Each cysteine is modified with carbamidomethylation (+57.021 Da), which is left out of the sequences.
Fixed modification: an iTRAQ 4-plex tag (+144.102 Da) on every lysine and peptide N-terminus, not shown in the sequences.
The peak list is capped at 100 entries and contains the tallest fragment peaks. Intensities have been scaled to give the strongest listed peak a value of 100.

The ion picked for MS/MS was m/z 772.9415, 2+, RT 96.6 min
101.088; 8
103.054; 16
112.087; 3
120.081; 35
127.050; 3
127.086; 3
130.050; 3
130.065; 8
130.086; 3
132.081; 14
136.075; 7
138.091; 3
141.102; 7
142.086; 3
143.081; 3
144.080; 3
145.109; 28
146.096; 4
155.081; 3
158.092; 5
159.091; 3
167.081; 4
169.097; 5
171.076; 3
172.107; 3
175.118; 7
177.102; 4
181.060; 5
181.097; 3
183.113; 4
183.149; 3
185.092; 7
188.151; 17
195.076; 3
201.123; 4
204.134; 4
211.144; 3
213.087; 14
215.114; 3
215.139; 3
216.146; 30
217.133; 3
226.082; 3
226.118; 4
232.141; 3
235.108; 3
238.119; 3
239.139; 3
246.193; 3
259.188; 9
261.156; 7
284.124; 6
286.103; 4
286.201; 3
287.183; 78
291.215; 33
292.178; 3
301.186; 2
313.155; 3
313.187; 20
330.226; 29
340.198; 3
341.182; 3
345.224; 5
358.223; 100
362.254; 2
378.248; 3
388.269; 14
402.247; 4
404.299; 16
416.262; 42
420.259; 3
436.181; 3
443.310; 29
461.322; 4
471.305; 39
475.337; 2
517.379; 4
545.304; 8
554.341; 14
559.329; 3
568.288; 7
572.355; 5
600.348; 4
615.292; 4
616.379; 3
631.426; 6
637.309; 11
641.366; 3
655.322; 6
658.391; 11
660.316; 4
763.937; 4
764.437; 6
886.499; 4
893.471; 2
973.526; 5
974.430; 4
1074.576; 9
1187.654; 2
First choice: AAAITSDILEALGR
ID confidence: 99%
Formula: C64[13C]3H117N18[15N]O22
Theoretical neutral mass: 1543.8692 Da
Precursor error: -0.5 ppm
Matched intensity: 55%
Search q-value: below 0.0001
Protein match: Periostin (POSTN, Q15063)
Organism: Homo sapiens
Observed mass: 1543.868 Da
Order not fixed by the main ion series: D7-I8
What each peak is: 175.118 is y1; 232.141 is y2; 345.224 is y3; 416.262 is y4; 545.304 is y5; 658.391 is y6; 886.499 is y8; 973.526 is y9; 1074.576 is y10; 1187.654 is y11; 216.146 is b1; 287.183 is b2; 358.223 is b3; 471.305 is b4; 572.355 is b5; 158.092 is y1-NH3; 215.114 is y2-NH3; 554.341 is b5-H2O; 641.366 is b6-H2O; 188.151 is a1; 259.188 is a2; 330.226 is a3; 443.310 is a4; 763.937 is precursor-H2O 2+; 764.437 is precursor-NH3 2+; 143.081 is int AA; 215.139 is int IT; 112.087 is immonium R-NH3; 145.109 is intact tag

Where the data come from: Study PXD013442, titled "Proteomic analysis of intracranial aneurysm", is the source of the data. Species sampled: Homo sapiens. Conditions of this sample: material: brain vessel tissue; groups in itraq mix: control and three intracranial aneurysm subgroups (pooled). Cleaved with trypsin. Tandem mass spectra were obtained on LTQ Orbitrap by means of HCD fragmentation.